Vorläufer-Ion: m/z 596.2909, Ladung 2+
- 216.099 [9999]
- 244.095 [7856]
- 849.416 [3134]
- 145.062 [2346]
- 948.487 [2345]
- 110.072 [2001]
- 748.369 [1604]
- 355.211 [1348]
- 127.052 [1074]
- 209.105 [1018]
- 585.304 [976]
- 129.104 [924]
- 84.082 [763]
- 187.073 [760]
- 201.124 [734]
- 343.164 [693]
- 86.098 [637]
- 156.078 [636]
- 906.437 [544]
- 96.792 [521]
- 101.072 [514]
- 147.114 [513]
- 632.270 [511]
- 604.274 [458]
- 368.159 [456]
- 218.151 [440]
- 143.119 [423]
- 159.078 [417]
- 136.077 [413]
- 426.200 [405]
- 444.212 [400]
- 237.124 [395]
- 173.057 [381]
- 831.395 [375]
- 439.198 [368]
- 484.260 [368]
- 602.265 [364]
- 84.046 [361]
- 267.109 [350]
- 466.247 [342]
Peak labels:
* 84.05 = imm. E-H2O
* 84.08 = imm. K-NH3
* 110.07 = imm. H
* 129.10 = y1-H2O
* 136.08 = imm. Y
* 145.06 = a1
* 147.11 = y1
* 173.06 = b1
* 201.12 = y2-NH3
* 209.11 = int HA
* 216.10 = a2
* 218.15 = y2
* 244.10 = b2
* 267.11 = int EH
* 343.16 = b3
* 355.21 = y3
* 368.16 = int TEH
* 426.20 = b4-H2O
* 439.20 = int TEHA
* 444.21 = b4
* 466.25 = y4-H2O
* 484.26 = y4
* 585.30 = y5
* 748.37 = y6
* 849.42 = y7
* 948.49 = y8
ID: (+57.02)-DAVTYTEHAK
ID confidence: 85%
Modified residues: carbamidomethylation on the N-terminus | Chemical formula: C51H78N14O19 | Precursor error: +8.8 ppm | Bond coverage: 9 of 9 | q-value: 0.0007 | Order not shown by the fragments: none

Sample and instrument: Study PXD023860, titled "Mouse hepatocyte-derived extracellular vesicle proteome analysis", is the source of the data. Taxonomy: Mus musculus. Sample conditions: strain: AML12; material: extracellular vesicles from hepatocyte conditioned medium; genotype: wild type; medium: serum-free medium; time: 48 h conditioning; extract: ultracentrifugation EV pellet. Peptides were produced with trypsin as the protease. MS instrument: Q Exactive.